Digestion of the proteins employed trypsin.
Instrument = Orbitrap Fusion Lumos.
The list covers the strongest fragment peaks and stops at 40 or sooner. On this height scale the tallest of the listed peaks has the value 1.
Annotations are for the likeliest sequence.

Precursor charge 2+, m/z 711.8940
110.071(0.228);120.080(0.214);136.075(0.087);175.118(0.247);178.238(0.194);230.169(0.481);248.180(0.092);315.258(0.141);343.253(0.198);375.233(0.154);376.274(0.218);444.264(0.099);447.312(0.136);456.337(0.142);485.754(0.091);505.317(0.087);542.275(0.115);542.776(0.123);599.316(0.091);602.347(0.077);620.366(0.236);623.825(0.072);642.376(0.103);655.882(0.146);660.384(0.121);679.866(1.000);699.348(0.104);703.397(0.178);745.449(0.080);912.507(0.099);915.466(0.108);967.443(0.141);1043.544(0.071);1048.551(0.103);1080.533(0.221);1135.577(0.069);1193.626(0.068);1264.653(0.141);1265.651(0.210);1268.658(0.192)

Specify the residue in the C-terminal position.
Arginine [R].

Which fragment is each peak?
y(1) = 175.12, whole tag = 230.17, a(1) = 315.26, b(1) = 343.25, y(3) = 375.23, b(2) = 456.34, b(5) = 745.45, y(9) = 967.44, b(8) = 1048.55, y(10) = 1080.53, b(9) = 1135.58

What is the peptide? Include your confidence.
[+229.1629]-LIASMTSDSLR
Estimated confidence: 0.99
Other contenders: n/a

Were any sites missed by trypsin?
No, none.

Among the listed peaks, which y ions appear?
y1, y3, y9 and y10.

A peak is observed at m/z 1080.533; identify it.
m/z 1080.533 corresponds to y(10), i.e. the last 10 residues (IASMTSDSLR), charge 1+.

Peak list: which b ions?
b1, b2, b5, b8 and b9.